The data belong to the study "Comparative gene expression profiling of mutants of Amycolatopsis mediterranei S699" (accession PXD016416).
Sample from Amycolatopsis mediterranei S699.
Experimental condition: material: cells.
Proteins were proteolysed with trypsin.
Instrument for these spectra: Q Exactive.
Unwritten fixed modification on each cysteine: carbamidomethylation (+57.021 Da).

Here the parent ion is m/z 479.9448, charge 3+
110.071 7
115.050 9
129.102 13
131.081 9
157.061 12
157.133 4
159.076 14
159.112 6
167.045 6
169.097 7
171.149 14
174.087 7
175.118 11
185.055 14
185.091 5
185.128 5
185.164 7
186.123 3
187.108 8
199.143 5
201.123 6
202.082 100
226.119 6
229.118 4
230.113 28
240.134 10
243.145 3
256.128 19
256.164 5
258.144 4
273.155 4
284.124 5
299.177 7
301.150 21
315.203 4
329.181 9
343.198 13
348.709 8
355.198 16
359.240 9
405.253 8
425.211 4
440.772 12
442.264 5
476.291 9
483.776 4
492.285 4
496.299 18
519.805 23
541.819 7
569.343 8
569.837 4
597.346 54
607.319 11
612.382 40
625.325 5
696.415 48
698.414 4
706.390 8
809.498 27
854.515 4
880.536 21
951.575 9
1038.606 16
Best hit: SNVVSAALVTHALR
Assignment confidence: 99%
Alternatives: none
Formula: C62H108N20O19
Mass error: +1.8 ppm
Share of listed intensity explained: 74%
Backbone bonds with an ion: 11 of 13
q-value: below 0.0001
Species: Amycolatopsis mediterranei
Observed mass: 1436.813 Da
Annotation: 110.071 (immonium H), 131.081 (int(SA-CO)), 157.133 (int(AL-CO)), 159.076 (int(SA)), 159.112 (int(VS-CO)), 169.097 (int(VS-H2O)), 171.149 (int(VV-CO)), 174.087 (a2), 175.118 (y1), 185.055 (b2-NH3), 185.128 (int(AL)), 187.108 (int(VS)), 199.143 (int(VV)), 201.123 (int(VT)), 202.082 (b2), 230.113 (int(SAA)), 240.134 (int(VSA-H2O)), 256.164 (int(AAL)), 258.144 (int(VSA)), 273.155 (a3), 284.124 (b3-NH3), 299.177 (y5++), 301.150 (b3), 329.181 (int(VSAA)), 343.198 (int(SAAL)), 348.709 (y6++), 359.240 (y3), 405.253 (y7++), 440.772 (y8++), 476.291 (y9++), 496.299 (y4), 519.805 (y10++), 569.343 (y11++), 597.346 (y5), 696.415 (y6), 809.498 (y7), 880.536 (y8), 951.575 (y9), 1038.606 (y10)